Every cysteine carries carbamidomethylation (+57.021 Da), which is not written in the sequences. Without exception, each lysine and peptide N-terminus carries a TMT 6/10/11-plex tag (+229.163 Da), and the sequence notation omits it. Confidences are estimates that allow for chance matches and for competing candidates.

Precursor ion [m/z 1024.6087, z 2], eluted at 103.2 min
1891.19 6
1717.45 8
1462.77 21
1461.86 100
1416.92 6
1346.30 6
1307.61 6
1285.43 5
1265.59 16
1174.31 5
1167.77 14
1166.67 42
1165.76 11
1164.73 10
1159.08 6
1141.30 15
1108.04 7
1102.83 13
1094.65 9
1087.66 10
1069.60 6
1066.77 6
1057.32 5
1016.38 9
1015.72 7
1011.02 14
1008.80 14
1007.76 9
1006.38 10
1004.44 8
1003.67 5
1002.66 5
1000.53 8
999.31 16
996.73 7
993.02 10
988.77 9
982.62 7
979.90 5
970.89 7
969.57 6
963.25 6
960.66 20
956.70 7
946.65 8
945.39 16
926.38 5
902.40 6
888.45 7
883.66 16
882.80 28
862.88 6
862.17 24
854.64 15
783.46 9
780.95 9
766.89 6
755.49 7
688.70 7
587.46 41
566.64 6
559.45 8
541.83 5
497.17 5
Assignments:
- y5, 497.17
- y10, 982.62
- y11 +S, 1069.60
- y12 +P, 1166.67
- y13 +V, 1265.59
- y15 +PV, 1461.86
- b1 +K, 587.46
- b3 +PV, 783.46
- b4 +V, 882.80
- b5 +P, 979.90
- b6 +S, 1066.77
- b7 +V, 1165.76
- a1, 559.45
- a3, 755.49
- a4, 854.64
- precursor-H2O^2, 1015.72
- y12 isotope, 1167.77
- y15 isotope, 1462.77
Best candidate: KPVVPSVPMASPAPGR
Estimated confidence: strong, 90%
Calculated monoisotopic mass: 2047.2018 Da
Precursor error: +0.5 ppm
Backbone bonds with an ion: 7 of 15
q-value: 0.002
Protein: Death-inducer obliterator 1 (DIDO1, Q9BTC0)
Protein positions: 640-655
Species: Homo sapiens
Measured neutral mass: 2047.203 Da
Order taken from the database: P2-V3, P8-S11, P12-R16

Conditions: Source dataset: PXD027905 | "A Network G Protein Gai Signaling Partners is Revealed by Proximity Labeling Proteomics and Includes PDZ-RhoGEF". The sample under study is from Homo sapiens. Reduction with DTT, chloroacetamide alkylation, trypsin digestion, C18 desalting, TMT10plex labeling, pooled, high-pH reversed-phase fractionation into 8 fractions; nano-LC C18 50 cm, Orbitrap Fusion, multinotch SPS-MS3 quantitation. Digest: trypsin. Instrument = Orbitrap Fusion; fragmentation = CID. Fragment tolerance: 0.5 m/z.